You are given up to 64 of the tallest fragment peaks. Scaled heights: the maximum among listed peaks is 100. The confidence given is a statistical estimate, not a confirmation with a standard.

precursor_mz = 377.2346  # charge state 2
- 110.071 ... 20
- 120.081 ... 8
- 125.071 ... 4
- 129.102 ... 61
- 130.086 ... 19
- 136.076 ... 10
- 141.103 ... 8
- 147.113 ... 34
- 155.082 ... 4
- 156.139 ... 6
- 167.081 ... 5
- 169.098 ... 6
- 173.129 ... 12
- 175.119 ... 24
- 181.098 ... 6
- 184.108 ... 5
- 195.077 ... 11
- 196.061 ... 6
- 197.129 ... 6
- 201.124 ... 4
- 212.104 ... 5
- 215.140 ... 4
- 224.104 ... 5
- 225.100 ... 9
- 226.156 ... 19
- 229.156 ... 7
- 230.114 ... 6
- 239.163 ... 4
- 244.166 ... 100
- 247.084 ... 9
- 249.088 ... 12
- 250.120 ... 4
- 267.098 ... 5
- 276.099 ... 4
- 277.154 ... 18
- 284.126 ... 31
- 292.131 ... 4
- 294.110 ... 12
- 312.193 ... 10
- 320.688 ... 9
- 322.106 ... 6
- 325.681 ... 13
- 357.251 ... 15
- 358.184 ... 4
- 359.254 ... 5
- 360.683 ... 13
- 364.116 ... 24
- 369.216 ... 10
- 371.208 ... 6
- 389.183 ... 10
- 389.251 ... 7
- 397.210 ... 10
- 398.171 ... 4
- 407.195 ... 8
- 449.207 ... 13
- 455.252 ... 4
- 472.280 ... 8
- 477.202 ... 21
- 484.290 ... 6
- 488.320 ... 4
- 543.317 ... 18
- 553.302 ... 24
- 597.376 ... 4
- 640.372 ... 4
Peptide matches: {"GVLLSHK": "95%"}
Intensity explained: 19%
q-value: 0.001
Order not shown by the fragments: G1-V2, S5-H6
Peak identities:
147.113  y1 +K
371.208  y3 +SH
484.290  y4 +L
597.376  y5 +L
130.086  y1-17
129.102  a2
110.071  immonium H

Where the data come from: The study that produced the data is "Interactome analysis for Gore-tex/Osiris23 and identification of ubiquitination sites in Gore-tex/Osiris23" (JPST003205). Sample from Drosophila melanogaster. Experimental condition: strain: Schneider 2 (S2) cells; material: cultured cells; medium: Sf-900II serum-free medium. Enzyme used for proteolysis: trypsin.